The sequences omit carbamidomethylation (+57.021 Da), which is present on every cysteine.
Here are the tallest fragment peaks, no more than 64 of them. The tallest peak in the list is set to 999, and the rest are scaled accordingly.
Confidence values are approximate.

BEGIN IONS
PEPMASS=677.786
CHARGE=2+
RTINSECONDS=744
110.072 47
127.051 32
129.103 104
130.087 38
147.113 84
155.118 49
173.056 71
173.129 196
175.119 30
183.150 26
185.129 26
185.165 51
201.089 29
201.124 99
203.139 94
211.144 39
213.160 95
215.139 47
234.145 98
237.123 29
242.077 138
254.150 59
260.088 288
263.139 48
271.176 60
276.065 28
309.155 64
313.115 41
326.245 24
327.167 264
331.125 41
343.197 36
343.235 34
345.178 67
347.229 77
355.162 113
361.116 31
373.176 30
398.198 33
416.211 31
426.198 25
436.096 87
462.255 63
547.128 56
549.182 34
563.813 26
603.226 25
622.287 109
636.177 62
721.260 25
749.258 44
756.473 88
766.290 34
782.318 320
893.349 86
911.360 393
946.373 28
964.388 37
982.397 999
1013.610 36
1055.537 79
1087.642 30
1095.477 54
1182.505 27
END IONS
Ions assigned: [(982.397, "y8"), (911.360, "y7"), (782.318, "y6"), (260.088, "b3"), (173.129, "internal-SI-CO"), (242.077, "b3-H2O"), (355.162, "b4-H2O"), (622.287, "y5"), (129.103, "y1-H2O"), (201.124, "internal-SI"), (234.145, "y2"), (436.096, "internal-CCD"), (893.349, "y7-H2O"), (147.113, "y1"), (347.229, "y3"), (173.056, "b2"), (345.178, "a4"), (462.255, "y4"), (1095.477, "y9"), (130.087, "y1-NH3"), (964.388, "y8-H2O"), (549.182, "internal-CCDL"), (361.116, "internal-AEC"), (373.176, "b4"), (276.065, "internal-CD"), (1182.505, "y10"), (185.129, "internal-IA"), (426.198, "b5-H2O")]
Assignment: GDSIAECCDLSK
Certainty: near certain
Modified residues: only the fixed ones | Theoretical neutral mass: 1353.5541 Da | Intensity explained: 67% | Bond coverage: 10 of 11 | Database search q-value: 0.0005 | Peptide ends: one end was not made by the enzyme | Order taken from the database: G1-D2

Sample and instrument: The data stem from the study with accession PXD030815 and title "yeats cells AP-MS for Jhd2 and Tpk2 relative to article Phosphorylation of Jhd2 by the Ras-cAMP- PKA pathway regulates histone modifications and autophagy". Taxonomy: Saccharomyces cerevisiae. Cleaved with trypsin. MS/MS on Q Exactive HF, fragmentation by HCD.